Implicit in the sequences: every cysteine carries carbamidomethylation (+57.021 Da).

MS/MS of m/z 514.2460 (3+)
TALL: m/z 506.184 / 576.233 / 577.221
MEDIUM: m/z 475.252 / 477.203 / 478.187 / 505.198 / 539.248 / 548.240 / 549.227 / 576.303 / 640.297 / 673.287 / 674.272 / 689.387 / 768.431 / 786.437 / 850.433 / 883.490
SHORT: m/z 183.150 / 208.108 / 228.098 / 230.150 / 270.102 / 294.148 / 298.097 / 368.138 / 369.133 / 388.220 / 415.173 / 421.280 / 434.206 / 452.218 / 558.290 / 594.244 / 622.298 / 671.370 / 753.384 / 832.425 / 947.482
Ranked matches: {"QPCHAPPLTSGTM[Oxidation]K": 0.99}
Modifications: oxidation on M13
Precursor mass error: -0.8 ppm
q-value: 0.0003
Measured neutral mass: 1539.716 Da
Annotated peaks: b2-H2O 208.108; y2-CH4SO 230.150; int. CH-CO 270.102; y2 294.148; int. CH 298.097; b3-H2O 368.138; int. CHA 369.133; y4-CH4SO 388.220; y4-H2O 434.206; y4 452.218; y5-CH4SO 475.252; b4-H2O 505.198; b4-NH3 506.184; y5 539.248; b5-H2O 576.233; y6-CH4SO 576.303; b5-NH3 577.221; b5 594.244; y6 640.297; b6-H2O 673.287; b6-NH3 674.272; y7-CH4SO 689.387; y7 753.384; y8-CH4SO 786.437; y8-H2O 832.425; y8 850.433; y9-CH4SO 883.490; y9 947.482

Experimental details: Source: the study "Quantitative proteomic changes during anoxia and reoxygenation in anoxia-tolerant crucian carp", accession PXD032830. The peptides come from proteins digested with trypsin. The instrument used was Q Exactive.